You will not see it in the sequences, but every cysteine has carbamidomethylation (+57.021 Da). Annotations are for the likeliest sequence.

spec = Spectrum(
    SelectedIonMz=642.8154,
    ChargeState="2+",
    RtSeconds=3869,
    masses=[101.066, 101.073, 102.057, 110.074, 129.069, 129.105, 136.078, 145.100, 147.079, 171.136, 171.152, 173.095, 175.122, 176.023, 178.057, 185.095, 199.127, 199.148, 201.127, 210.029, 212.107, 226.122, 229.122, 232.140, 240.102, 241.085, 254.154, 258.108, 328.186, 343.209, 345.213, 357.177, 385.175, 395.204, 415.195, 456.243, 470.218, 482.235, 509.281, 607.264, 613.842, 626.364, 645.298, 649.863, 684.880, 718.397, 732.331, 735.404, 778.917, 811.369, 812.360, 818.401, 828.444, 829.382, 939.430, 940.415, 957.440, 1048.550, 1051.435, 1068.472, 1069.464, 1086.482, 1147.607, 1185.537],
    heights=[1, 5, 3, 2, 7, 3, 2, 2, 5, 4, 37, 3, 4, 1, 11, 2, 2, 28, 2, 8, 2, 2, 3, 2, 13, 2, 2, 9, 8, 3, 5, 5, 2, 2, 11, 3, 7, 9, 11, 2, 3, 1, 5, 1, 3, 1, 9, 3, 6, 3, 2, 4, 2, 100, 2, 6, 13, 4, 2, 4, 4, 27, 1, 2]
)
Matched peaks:
- 232.140: y2 +GR
- 395.204: y3 +Y
- 482.235: y4 +S
- 645.298: y5 +Y
- 732.331: y6 +S
- 829.382: y7 +P
- 415.195: y7 2+
- 957.440: y8 +Q
- 1086.482: y9 +E
- 328.186: b3 +VVE
- 456.243: b4 +Q
- 811.369: y7-H2O
- 812.360: y7-NH3
- 939.430: y8-H2O
- 940.415: y8-NH3
- 470.218: y8-H2O 2+
- 1068.472: y9-H2O
- 1069.464: y9-NH3
- 258.108: internal EQ
- 357.177: internal VEQ
Best match: VVEQPSYSYGR (very strong)
Modifications: none
Molecular formula: C57H85N15O19
Calculated monoisotopic mass: 1283.6146 Da
Mass error: +1.3 ppm
Explained intensity: 52%
Cleavages seen: 8 of 10
Organism: Drosophila melanogaster

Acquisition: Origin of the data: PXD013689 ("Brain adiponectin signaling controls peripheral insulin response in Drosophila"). This one is from Drosophila melanogaster. Sample conditions: material: whole larvae lysate; extract: anti-Myc immunoprecipitation. The sample was digested using trypsin. MS instrument: Q Exactive.